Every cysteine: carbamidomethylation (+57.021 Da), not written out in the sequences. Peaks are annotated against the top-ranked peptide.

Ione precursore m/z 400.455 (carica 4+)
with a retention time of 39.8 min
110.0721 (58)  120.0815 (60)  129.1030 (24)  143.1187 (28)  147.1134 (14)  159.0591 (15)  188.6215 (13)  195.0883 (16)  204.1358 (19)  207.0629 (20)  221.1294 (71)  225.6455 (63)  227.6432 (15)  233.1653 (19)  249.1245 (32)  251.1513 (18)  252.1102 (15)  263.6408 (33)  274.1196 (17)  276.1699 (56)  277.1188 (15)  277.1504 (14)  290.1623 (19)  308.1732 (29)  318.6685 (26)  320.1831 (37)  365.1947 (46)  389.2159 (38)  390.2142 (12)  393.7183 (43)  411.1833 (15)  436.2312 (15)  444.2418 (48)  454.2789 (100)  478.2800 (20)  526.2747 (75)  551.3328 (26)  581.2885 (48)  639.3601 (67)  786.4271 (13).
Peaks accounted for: 147.1134 is y1 +K | 204.1358 is y2 +G | 389.2159 is y4 +NA | 526.2747 is y5 +H | 263.6408 is y5(2+) | 639.3601 is y6 +L | 320.1831 is y6(2+) | 786.4271 is y7 +F | 393.7183 is y7(2+) | 444.2418 is y8(2+) +T | 251.1513 is b2 +LH | 308.1732 is b3 +G | 581.2885 is b5 +IC | 129.1030 is y1-H2O | 290.1623 is b3-H2O | 195.0883 is HG internal | 221.1294 is TF-CO internal | 249.1245 is TF internal | 252.1102 is HN internal | 365.1947 is LHN internal | 436.2312 is LHNA internal | 110.0721 is immonium H | 120.0815 is immonium F
Proposed sequence: LHGICMTFLHNAGK, firm, 99%
Protein match: Stanniocalcin-2 (STC2, O76061)
Protein positions: 81-94
Measured neutral mass: 1597.791 Da
Order not shown by the fragments: L1-H2, I4-C5, N11-A12

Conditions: The sample was sourced from Homo sapiens. These are HCD spectra.